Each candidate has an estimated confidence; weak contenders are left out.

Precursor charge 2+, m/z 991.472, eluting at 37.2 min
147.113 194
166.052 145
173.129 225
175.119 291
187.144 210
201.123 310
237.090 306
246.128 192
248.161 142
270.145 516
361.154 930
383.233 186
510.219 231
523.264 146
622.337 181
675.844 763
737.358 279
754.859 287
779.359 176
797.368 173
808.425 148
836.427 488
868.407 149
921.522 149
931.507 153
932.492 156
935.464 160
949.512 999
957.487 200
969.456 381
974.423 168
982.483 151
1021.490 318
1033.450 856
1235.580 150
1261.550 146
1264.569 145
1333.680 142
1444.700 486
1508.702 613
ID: SLC[Carbamidomethyl]IPFDQPM[Oxidation]EITADTK (prob. 0.90)
Elemental formula: C85H136N20O30S2 | Theoretical neutral mass: 1980.9173 Da | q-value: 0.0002 | Order taken from the database: S1-L2, P5-F6, D7-Q8, P9-D15
Peaks accounted for: 147.113 -> y(1) | 173.129 -> a(2) | 201.123 -> b(2) | 248.161 -> y(2) | 361.154 -> b(3) | 754.859 -> y(13)^2+ | 957.487 -> y(9)-64 | 1021.490 -> y(9) | 1264.569 -> y(11) | 1444.700 -> y(13)-64 | 1508.702 -> y(13)

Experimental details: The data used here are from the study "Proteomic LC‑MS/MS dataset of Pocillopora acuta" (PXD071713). The analysed material came from Pocillopora acuta. The protease used was trypsin. Instrument: Q Exactive HF; fragmentation: HCD.